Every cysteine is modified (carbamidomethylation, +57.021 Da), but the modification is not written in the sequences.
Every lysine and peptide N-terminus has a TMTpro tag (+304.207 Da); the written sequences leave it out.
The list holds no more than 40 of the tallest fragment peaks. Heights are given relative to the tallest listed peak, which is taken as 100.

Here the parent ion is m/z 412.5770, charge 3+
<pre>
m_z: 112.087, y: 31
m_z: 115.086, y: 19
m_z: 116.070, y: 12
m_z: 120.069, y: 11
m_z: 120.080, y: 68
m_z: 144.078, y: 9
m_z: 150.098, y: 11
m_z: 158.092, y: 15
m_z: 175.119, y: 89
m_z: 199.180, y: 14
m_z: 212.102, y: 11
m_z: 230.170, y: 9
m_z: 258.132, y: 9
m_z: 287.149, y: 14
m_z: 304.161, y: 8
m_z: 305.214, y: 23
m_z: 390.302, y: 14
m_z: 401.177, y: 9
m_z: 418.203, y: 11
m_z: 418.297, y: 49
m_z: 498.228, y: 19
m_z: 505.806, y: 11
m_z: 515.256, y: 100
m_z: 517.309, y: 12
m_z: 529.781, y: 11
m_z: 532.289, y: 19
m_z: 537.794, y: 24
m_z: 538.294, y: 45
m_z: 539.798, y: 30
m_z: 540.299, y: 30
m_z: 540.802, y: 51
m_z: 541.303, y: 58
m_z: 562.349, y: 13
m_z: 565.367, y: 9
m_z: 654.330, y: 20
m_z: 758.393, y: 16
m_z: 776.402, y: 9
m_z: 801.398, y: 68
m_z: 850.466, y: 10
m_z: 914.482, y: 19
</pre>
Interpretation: LFRPNER
Estimated confidence: near certain, 99%
PTMs: only the fixed ones | Formula: C49[13C]7H91N15[15N]2O14 | Calculated monoisotopic mass: 1234.7107 Da | Mass error: -1.2 ppm | Bond coverage: 6 of 6 | From protein: Neutrophil cytosol factor 2 (NCF2, P19878) | Location: 182-188 | Measured neutral mass: 1234.709 Da
Marked peaks: 175.119 -> y1, 304.161 -> y2, 418.203 -> y3, 515.256 -> y4, 258.132 -> y4++, 418.297 -> b1, 565.367 -> b2, 158.092 -> y1-NH3, 401.177 -> y3-NH3, 498.228 -> y4-NH3, 654.330 -> y5-NH3, 801.398 -> y6-NH3, 390.302 -> a1, 212.102 -> internal-PN, 112.087 -> imm. R-NH3, 120.080 -> imm. F, 305.214 -> whole tag

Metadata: The biological source of the sample is Homo sapiens. For digestion, trypsin was used. Fragment spectra were generated by HCD and measured on Orbitrap Exploris 480.